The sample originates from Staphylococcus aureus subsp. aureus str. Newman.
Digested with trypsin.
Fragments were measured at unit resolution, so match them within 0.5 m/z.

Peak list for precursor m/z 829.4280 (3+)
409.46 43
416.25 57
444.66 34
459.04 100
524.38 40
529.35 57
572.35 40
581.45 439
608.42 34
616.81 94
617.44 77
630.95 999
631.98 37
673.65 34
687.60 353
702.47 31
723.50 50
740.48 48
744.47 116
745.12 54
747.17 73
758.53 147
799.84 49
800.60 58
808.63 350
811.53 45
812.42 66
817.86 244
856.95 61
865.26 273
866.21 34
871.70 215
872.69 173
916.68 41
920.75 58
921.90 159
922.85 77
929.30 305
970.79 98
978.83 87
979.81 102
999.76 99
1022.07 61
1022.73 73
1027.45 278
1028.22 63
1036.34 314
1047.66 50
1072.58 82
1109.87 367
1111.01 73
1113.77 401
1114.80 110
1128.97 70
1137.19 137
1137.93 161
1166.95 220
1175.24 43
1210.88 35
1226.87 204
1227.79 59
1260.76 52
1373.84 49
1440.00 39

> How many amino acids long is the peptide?
21 residues in total.

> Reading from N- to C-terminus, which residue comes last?
Lysine, written K.

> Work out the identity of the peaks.
416.25 y3 +FNK(+8)
529.35 y4 +L
758.53 y6 +QT
871.70 y7 +L
999.76 y8 +Q
1113.77 y9 +N
1226.87 y10 +I
1440.00 y12 +NV
1175.24 y20^2
702.47 b6
409.46 b7^2 +D
916.68 b8 +V
1047.66 b9 +M
524.38 b9^2
581.45 b10^2 +N
1260.76 b11 +V
630.95 b11^2
1373.84 b12 +I
687.60 b12^2
744.47 b13^2 +N
808.63 b14^2 +Q
865.26 b15^2 +L
929.30 b16^2 +Q
979.81 b17^2 +T
1036.34 b18^2 +L
1109.87 b19^2 +F
1166.95 b20^2 +N
970.79 b17-H2O^2
1027.45 b18-H2O^2
459.04 b8^2 or b12^3
1114.80 y9 M+1
1227.79 y10 M+1

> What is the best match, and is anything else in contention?
HQIEGHDVMNVINQLQTLFNK(+8) - 99%

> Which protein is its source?
Bacilliredoxin SAV1514 (SAV1514, Q99TX9), residues 120 to 140.

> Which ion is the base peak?
What appears at m/z 630.95 is b11^2, namely the first 11 residues (HQIEGHDVMNV), charge 2+.

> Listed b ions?
b6, b7, b8, b9, b10, b11, b12, b13, b14, b15, b16, b17, b18, b19 and b20.